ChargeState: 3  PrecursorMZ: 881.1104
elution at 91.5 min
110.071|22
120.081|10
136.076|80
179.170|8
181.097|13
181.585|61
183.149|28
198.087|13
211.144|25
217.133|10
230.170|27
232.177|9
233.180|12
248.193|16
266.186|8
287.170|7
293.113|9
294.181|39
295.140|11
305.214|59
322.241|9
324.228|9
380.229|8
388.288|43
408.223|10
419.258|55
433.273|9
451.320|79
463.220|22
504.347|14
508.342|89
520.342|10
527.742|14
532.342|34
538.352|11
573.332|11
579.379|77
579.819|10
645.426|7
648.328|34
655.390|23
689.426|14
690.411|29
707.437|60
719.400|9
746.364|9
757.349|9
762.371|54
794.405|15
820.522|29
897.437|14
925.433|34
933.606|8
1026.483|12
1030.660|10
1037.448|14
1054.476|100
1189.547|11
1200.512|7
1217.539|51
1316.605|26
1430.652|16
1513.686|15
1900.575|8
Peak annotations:
imm(Y): 136.076
PL-28 internal: 183.149
PL internal: 211.144
YE internal: 293.113
intact tag: 305.214
PLI internal: 324.228
b1: 419.258
y1: 451.320
y2: 508.342
y3: 579.379
b3: 648.328
y4-18: 689.426
y4-17: 690.411
y4: 707.437
b4: 762.371
y5: 820.522
a5: 897.437
b5: 925.433
y6: 933.606
a6: 1026.483
y7: 1030.660
b6-17: 1037.448
b6: 1054.476
a7: 1189.547
b7-17: 1200.512
b7: 1217.539
b8: 1316.605
b9: 1430.652
b10-98: 1513.686
Possible sequences:
- [TMTpro]-NNDNYEYVNT[Phospho]PLIQAGK[TMTpro] [firm]
Modified residues: a TMTpro tag on the N-terminus, phosphorylation on T10 and a TMTpro tag on K17 | Elemental formula: C101[13C]14H180N25[15N]4O39P | Share of listed intensity explained: 66% | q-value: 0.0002 | From protein: ES2 protein, putative (PF3D7_1110900, Q8IIQ3) | Measured neutral mass: 2640.309 Da

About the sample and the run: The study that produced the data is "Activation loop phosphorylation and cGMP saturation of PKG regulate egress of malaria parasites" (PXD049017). The biological source of the sample is Plasmodium falciparum 3D7. Recorded for this sample: strain: 3D7; material: schizonts; treatment: compound 2 for 2 h then washout for 15 min; extract: phosphopeptides (SMOAC TiO2 and Fe-NTA), high pH reversed-phase fraction; tmt mix: PKG-GFP control, pkg T695A and pkg T695E lines (rapamycin treated), 3 biological x 2 technical replicates; fraction: 4. Protease for the digest: trypsin. The measurements used Orbitrap Eclipse as the mass spectrometer and HCD for fragmentation.